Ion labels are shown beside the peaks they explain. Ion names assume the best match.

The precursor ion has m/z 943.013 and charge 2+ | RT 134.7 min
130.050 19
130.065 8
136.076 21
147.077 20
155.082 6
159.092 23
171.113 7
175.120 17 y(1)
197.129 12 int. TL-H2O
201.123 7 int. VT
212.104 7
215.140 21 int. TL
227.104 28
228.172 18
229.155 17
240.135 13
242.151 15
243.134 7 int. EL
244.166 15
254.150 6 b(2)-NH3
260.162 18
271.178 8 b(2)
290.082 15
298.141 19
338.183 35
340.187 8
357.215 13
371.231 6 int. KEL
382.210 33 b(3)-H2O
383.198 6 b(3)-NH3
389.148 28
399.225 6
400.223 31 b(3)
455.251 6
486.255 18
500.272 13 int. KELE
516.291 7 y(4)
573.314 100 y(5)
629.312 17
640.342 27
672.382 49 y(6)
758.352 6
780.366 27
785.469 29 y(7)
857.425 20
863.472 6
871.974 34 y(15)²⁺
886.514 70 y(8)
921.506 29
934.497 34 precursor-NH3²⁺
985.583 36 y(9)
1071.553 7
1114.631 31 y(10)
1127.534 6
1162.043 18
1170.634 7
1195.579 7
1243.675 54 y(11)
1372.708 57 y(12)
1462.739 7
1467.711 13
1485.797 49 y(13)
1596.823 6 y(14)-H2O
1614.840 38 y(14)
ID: (carb)-VKELEEEVTLVGNNLR
Confidence: 85%
Formula: C80H137N23O29; Theoretical neutral mass: 1883.9953 Da; Intensity explained: 57%; Bond coverage: 13 of 15; From protein: Tropomyosin (NEMVEDRAFT_v1g237239, Q6S5G5); Species: Nematostella vectensis; Neutral mass: 1884.011 Da; Residues the ladder does not order: N13-L15

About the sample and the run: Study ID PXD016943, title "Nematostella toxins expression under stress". The sample is from Nematostella vectensis. The sample: material: whole polyps (3 females pooled); strain: North Carolina population; treatment: control (20 °C, normal conditions). Digestion protease: trypsin. Fragmentation: HCD; instrument: Q Exactive.